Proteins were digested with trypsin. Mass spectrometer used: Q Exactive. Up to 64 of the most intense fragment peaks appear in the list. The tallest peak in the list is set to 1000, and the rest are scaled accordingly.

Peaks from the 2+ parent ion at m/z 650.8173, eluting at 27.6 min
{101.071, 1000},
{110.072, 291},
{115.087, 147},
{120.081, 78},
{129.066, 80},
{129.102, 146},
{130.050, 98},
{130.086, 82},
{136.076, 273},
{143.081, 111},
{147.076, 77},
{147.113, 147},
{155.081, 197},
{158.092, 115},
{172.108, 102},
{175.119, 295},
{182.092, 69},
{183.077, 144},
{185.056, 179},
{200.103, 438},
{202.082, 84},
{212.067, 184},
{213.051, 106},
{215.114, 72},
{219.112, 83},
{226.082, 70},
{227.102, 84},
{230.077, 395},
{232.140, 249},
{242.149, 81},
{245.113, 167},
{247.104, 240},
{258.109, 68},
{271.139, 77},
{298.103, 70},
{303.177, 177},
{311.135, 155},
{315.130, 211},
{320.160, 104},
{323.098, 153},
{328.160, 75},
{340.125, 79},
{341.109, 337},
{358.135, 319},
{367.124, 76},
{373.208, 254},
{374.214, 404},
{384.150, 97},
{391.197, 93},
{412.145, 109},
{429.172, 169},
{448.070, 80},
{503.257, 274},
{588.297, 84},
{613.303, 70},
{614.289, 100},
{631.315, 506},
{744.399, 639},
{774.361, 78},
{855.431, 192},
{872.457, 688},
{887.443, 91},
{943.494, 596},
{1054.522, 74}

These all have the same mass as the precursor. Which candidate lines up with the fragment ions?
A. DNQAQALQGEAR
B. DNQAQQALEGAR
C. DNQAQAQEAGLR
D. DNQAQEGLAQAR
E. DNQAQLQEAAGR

It is E, DNQAQLQEAAGR. Ion matches (b and y): 7 for A, 8 for B, 7 for C, 8 for D and 12 for E.

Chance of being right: 99%
Fragment assignments: y1 at 175.119, y2 at 232.140, y3 at 303.177, y4 at 374.214, y5 at 503.257, y6 at 631.315, y7 at 744.399, y8 at 872.457, y9 at 943.494, b2 at 230.077, b3 at 358.135, b4 at 429.172, y1-NH3 at 158.092, y2-NH3 at 215.114, y6-H2O at 613.303, y6-NH3 at 614.289, y8-NH3 at 855.431, y10-NH3 at 1054.522, b2-H2O at 212.067, b2-NH3 at 213.051, b3-H2O at 340.125, b3-NH3 at 341.109, b4-NH3 at 412.145, a2 at 202.082, int AA-CO at 115.087, int AG at 129.066, int AA at 143.081, int QA-CO at 172.108, int QA at 200.103, int QL at 242.149, int QE at 258.109, int QAQ at 328.160, Imm-Q at 101.071